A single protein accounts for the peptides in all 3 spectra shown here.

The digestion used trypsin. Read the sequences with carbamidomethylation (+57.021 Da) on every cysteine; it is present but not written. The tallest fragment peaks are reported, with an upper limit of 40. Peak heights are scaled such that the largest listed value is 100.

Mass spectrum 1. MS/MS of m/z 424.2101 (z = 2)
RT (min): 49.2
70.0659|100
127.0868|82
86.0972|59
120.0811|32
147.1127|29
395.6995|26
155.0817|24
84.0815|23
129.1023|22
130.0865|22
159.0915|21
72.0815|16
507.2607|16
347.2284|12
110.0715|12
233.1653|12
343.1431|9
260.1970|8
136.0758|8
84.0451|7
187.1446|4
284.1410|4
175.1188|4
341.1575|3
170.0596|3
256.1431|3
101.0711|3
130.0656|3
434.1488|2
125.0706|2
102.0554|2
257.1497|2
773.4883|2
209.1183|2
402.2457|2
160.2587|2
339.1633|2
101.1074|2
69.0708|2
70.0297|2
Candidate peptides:
- GPWCSLK, 99%
Peak labels: 147.1127 y1; 260.1970 y2; 347.2284 y3; 507.2607 y4; 395.6995 y6++; 155.0817 b2; 341.1575 b3; 129.1023 y1-H2O; 130.0865 y1-NH3; 127.0868 a2; 256.1431 int(PW-CO); 284.1410 int(PW); 434.1488 int(WCS); 70.0659 immonium P; 84.0815 immonium K-NH3; 86.0972 immonium L/I; 101.1074 immonium K; 159.0915 immonium W

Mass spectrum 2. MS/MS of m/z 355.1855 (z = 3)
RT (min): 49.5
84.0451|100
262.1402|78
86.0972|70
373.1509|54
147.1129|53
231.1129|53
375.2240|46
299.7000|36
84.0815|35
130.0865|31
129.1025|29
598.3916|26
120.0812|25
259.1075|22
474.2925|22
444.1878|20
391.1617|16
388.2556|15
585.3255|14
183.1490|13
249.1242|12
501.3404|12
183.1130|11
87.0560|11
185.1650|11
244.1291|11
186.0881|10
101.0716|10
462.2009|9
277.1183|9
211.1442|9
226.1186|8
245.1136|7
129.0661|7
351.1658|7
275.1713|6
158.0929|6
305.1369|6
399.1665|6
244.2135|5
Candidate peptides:
- EFNAQVIDK, 99%
Peak labels: 147.1129 y1; 262.1402 y2; 375.2240 y3; 474.2925 y4; 277.1183 b2; 391.1617 b3; 462.2009 b4; 129.1025 y1-H2O; 130.0865 y1-NH3; 244.1291 y2-H2O; 245.1136 y2-NH3; 585.3255 y5-NH3; 259.1075 b2-H2O; 373.1509 b3-H2O; 444.1878 b4-H2O; 249.1242 a2; 158.0929 int(NA-CO); 186.0881 int(NA); 84.0451 immonium E-H2O; 84.0815 immonium K-NH3; 86.0972 immonium L/I; 87.0560 immonium N; 101.0716 immonium Q; 120.0812 immonium F

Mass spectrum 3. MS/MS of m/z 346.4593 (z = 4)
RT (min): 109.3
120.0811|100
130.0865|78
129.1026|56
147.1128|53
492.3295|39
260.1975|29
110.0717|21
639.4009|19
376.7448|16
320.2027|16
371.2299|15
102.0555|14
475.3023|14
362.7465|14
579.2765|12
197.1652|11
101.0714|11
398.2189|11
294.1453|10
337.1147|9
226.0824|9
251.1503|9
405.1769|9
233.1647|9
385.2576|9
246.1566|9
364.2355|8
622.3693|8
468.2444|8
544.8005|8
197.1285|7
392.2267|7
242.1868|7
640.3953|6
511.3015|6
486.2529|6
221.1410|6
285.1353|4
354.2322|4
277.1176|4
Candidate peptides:
- KLIHFLQNELK, 99%
Peak labels: 147.1128 y1; 260.1975 y2; 242.1868 b2; 492.3295 b4; 639.4009 b5; 320.2027 b5++; 376.7448 b6++; 129.1026 y1-H2O; 130.0865 y1-NH3; 371.2299 y3-H2O; 486.2529 y4-NH3; 475.3023 b4-NH3; 622.3693 b5-NH3; 251.1503 int(IH); 285.1353 int(HF); 364.2355 int(LIH); 398.2189 int(IHF); 511.3015 int(LIHF); 101.0714 immonium Q; 102.0555 immonium E; 110.0717 immonium H; 120.0811 immonium F

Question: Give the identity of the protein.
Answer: Isocitrate dehydrogenase [NADP] (icd, P56063, Helicobacter pylori).

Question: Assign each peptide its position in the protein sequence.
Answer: KLIHFLQNELK (183-193), EFNAQVIDK (261-269), GPWCSLK (270-276).

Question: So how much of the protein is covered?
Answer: They cover 6% of the protein, 27 of its 425 residues.